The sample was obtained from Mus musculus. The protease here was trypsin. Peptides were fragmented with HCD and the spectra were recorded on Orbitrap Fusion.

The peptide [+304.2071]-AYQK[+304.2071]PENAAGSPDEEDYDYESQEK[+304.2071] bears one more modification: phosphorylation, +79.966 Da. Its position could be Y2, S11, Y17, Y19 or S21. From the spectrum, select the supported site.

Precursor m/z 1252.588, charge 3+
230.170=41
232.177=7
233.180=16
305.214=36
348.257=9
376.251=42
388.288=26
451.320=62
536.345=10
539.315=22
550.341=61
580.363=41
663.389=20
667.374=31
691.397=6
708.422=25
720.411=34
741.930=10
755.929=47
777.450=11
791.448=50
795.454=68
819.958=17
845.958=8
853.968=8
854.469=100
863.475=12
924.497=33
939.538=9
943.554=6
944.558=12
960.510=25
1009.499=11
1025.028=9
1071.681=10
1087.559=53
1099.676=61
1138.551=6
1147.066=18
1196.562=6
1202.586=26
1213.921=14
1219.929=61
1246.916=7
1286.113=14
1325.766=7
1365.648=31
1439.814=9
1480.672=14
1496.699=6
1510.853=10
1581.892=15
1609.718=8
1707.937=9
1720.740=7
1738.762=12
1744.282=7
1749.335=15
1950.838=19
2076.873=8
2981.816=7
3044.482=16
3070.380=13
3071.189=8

What is seen for y8 at 1365.648, y9 at 1480.672 and y13 at 1950.838 fits S11 and does not fit Y17. With the modification on S11 there is a fit to y6 at 1087.559, y7 at 1202.586 and y8 at 1365.648; with it on Y19 there is not. Agreement with b4^2 at 550.341, b9^2 at 791.448 and b4 at 1099.676 is found for S11 but not for Y2. S11 is the site: [+304.2071]-AYQK[+304.2071]PENAAGS[+79.9663]PDEEDYDYESQEK[+304.2071].

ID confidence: 99%
Ion assignments:
y1	451.320
y2	580.363
y3	708.422
y4	795.454
y5	924.497
y6	1087.559
y7	1202.586
y8	1365.648
y9	1480.672
y10	1609.718
y11	1738.762
y13	1950.838
b1	376.251
b2	539.315
b3	667.374
b4	1099.676
b4^2	550.341
b6	1325.766
b6^2	663.389
b7	1439.814
b7^2	720.411
b8	1510.853
b8^2	755.929
b9	1581.892
b9^2	791.448
b10^2	819.958
b13^2	1009.499
y3-NH3	691.397
y4-H2O	777.450
y11-H2O	1720.740
y15-H3PO4	2076.873
b11-H3PO4	1707.937
b11-H3PO4^2	854.469
b13-H3PO4^2	960.510
b14-H3PO4^2	1025.028
b16-H3PO4^2	1147.066
b18-H3PO4^2	1286.113
a1	348.257
a4	1071.681
parent-H3PO4^3	1219.929
parent-NH3^3	1246.916
cleaved tag	305.214